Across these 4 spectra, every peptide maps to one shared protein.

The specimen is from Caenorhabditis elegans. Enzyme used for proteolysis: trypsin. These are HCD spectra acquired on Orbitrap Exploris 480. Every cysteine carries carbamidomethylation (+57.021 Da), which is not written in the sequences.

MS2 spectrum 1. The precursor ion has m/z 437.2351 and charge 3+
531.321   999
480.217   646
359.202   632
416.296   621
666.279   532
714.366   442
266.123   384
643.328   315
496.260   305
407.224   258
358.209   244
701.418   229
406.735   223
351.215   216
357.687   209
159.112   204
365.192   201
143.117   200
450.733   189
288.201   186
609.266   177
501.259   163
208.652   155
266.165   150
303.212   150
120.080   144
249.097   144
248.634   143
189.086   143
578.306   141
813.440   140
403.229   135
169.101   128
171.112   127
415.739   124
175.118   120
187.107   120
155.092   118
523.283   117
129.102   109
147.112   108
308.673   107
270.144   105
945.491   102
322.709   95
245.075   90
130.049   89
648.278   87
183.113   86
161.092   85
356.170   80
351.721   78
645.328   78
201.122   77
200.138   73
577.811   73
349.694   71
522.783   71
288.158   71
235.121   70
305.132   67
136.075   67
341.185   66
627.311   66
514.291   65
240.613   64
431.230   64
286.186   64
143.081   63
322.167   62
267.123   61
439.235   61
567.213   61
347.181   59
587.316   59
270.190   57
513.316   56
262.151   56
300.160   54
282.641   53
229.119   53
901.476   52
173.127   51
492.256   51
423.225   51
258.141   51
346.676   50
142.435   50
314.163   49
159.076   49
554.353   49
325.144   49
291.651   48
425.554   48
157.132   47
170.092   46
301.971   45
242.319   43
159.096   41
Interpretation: HQVDEGLDLRK (99%)
Peak annotations: y_1 (147.112), y_2 (303.212), y_3 (416.296), y_3²⁺ (208.652), y_4 (531.321), y_4²⁺ (266.165), y_5²⁺ (322.709), y_6 (701.418), y_6²⁺ (351.215), y_7²⁺ (415.739), y_8 (945.491), y_9²⁺ (522.783), b_2 (266.123), b_3 (365.192), b_4 (480.217), b_4²⁺ (240.613), b_5 (609.266), b_5²⁺ (305.132), b_6 (666.279), y_1-H2O (129.102), y_2-NH3 (286.186), y_3-NH3²⁺ (200.138), y_4-H2O (513.316), y_4-NH3 (514.291), y_7-NH3 (813.440), y_7-H2O²⁺ (406.735), y_7-NH3²⁺ (407.224), y_10-H2O²⁺ (577.811), y_10-NH3²⁺ (578.306), b_2-NH3 (249.097), b_3-H2O (347.181), b_6-H2O (648.278), precursor-H2O³⁺ (431.230), GL-CO internal (143.117), GL internal (171.112), LD-CO internal (201.122), LD internal (229.119), DE internal (245.075), LR internal (270.190)

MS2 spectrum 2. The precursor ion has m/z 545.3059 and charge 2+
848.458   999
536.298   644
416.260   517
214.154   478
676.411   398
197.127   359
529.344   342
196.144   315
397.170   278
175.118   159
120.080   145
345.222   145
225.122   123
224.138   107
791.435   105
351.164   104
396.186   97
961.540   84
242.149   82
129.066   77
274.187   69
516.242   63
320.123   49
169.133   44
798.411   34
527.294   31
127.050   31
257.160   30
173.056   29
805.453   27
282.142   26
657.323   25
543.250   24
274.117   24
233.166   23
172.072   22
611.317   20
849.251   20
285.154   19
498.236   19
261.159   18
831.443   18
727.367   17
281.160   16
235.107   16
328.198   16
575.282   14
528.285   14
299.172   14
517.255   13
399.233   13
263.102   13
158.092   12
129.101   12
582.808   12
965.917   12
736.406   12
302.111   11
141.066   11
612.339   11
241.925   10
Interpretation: QIGDFLAAVR (99%)
Peak annotations: y_1 (175.118), y_2 (274.187), y_3 (345.222), y_4 (416.260), y_5 (529.344), y_6 (676.411), y_7 (791.435), y_8 (848.458), y_9 (961.540), b_2 (242.149), b_3 (299.172), y_1-NH3 (158.092), y_2-NH3 (257.160), y_3-NH3 (328.198), y_4-NH3 (399.233), b_2-H2O (224.138), b_2-NH3 (225.122), b_3-H2O (281.160), b_3-NH3 (282.142), b_4-H2O (396.186), b_4-NH3 (397.170), b_5-H2O (543.250), b_6-NH3 (657.323), b_7-H2O (727.367), b_8-H2O (798.411), a_2 (214.154), precursor-H2O²⁺ (536.298), GD internal (173.056), FL-CO internal (233.166), DF-CO internal (235.107), FL internal (261.159), DF internal (263.102), GDF internal (320.123), immonium F (120.080)

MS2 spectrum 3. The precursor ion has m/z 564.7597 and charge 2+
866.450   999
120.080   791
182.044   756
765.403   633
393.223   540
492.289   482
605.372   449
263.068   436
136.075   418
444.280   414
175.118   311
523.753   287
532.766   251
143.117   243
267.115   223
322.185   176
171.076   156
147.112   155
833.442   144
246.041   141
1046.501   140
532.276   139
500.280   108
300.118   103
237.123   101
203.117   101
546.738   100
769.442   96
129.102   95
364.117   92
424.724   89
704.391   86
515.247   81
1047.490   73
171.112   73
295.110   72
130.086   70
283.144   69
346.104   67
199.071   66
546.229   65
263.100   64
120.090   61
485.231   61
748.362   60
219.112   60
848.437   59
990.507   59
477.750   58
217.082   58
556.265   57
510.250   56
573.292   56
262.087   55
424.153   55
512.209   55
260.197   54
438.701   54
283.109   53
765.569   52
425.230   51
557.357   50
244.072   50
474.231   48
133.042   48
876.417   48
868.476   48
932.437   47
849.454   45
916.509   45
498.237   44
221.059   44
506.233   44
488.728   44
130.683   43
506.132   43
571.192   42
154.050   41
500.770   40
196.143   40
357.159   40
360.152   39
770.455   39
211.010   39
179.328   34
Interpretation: DM(+15.99)TCLVAFR (99%)
Peak annotations: y_1 (175.118), y_2 (322.185), y_3 (393.223), y_4 (492.289), y_5 (605.372), y_6 (765.403), y_7 (866.450), b_2 (263.068), b_3 (364.117), y_7-H2O (848.437), y_7-H2O²⁺ (424.724), y_8-H2O²⁺ (498.237), b_2-CH4SO (199.071), b_3-CH4SO (300.118), b_3-H2O (346.104), b_4-H2O (506.132), VA-CO internal (143.117), VA internal (171.112), AF internal (219.112), TCLV internal (474.231), immonium F (120.080), immonium C(cam) (133.042)

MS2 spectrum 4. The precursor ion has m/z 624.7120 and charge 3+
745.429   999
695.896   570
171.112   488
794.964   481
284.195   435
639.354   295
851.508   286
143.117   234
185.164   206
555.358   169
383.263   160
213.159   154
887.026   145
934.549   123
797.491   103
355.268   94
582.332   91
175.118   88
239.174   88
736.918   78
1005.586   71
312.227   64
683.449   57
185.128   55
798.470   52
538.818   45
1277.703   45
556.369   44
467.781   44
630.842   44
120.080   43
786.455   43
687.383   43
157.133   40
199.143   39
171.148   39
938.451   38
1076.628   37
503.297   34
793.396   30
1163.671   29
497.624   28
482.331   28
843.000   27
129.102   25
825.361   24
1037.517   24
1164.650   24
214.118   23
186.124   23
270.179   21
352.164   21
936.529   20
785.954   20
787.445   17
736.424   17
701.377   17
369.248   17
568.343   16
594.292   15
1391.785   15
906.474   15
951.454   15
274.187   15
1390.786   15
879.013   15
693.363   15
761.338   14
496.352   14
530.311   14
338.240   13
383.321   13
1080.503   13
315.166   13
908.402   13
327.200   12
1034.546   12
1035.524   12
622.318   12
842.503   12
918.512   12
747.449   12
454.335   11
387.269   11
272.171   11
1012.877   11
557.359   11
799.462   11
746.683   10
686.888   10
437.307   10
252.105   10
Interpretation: VALVVLNSAAHNKPALVR (99%)
Peak annotations: y_1 (175.118), y_2 (274.187), y_3 (387.269), y_5 (555.358), y_6 (683.449), y_7 (797.491), y_8 (934.549), y_8²⁺ (467.781), y_9 (1005.586), y_9²⁺ (503.297), y_10 (1076.628), y_10²⁺ (538.818), y_11²⁺ (582.332), y_12 (1277.703), y_12²⁺ (639.354), y_13 (1390.786), y_13²⁺ (695.896), y_14²⁺ (745.429), y_15²⁺ (794.964), y_15³⁺ (530.311), y_16²⁺ (851.508), y_17²⁺ (887.026), b_2 (171.112), b_3 (284.195), b_4 (383.263), b_5 (482.331), y_12-NH3²⁺ (630.842), y_13-H2O²⁺ (686.888), y_13-NH3²⁺ (687.383), y_14-H2O²⁺ (736.424), y_14-NH3²⁺ (736.918), y_15-H2O²⁺ (785.954), y_15-NH3²⁺ (786.455), y_16-H2O²⁺ (842.503), y_16-NH3²⁺ (843.000), a_2 (143.117), a_4 (355.268), a_5 (454.335), AL-CO internal (157.133), VV-CO internal (171.148), AL internal (185.128), LV-CO internal (185.164), VV internal (199.143), LV internal (213.159), LVV internal (312.227), LNS internal (315.166), VLN internal (327.200), y_13+i (1391.785)

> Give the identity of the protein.
Cullin-associated NEDD8-dissociated protein 1 (cand-1, G5ED41).

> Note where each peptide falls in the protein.
DMTCLVAFR (649-657), QIGDFLAAVR (1047-1056), VALVVLNSAAHNKPALVR (1065-1082), HQVDEGLDLRK (1113-1123).

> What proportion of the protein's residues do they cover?
In residues: 48 of 1274, or 4%.